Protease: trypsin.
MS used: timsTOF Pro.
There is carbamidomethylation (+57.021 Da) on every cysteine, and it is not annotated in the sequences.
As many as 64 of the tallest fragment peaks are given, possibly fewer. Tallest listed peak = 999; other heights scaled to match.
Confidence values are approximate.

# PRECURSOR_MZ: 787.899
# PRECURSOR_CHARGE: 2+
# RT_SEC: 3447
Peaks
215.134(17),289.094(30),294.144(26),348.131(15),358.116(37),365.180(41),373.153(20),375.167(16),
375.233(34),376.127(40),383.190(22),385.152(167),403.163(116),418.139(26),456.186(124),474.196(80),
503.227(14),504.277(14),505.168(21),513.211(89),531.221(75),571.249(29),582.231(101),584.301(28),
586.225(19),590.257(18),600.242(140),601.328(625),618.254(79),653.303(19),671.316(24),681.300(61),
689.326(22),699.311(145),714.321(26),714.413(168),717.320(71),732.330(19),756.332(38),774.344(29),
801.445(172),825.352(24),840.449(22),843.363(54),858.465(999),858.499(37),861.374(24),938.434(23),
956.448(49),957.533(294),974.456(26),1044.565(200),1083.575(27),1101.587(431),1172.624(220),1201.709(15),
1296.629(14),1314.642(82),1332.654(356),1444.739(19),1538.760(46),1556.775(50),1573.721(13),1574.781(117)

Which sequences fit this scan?
EICAGSVGSLPESIR (very high)

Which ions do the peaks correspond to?
- y3 +SIR, 375.233
- y4 +E, 504.277
- y5 +P, 601.328
- y6 +L, 714.413
- y7 +S, 801.445
- y8 +G, 858.465
- y9 +V, 957.533
- y10 +S, 1044.565
- y11 +G, 1101.587
- y12 +A, 1172.624
- y13 +C, 1332.654
- b3 +EIC, 403.163
- b4 +A, 474.196
- b5 +G, 531.221
- b6 +S, 618.254
- b7 +V, 717.320
- b8 +G, 774.344
- b9 +S, 861.374
- b10 +L, 974.456
- y5-NH3, 584.301
- y8-H2O, 840.449
- y11-H2O, 1083.575
- y13-H2O, 1314.642
- b3-H2O, 385.152
- b4-H2O, 456.186
- b5-H2O, 513.211
- b6-H2O, 600.242
- b7-H2O, 699.311
- b8-H2O, 756.332
- b9-H2O, 843.363
- b10-H2O, 956.448
- a3, 375.167
- a5, 503.227
- a6, 590.257
- a7, 689.326
- prec, 1574.781
- int. CAG, 289.094
- int. CAGS, 376.127

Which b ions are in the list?
b3, b4, b5, b6, b7, b8, b9 and b10.

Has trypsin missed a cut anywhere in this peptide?
No.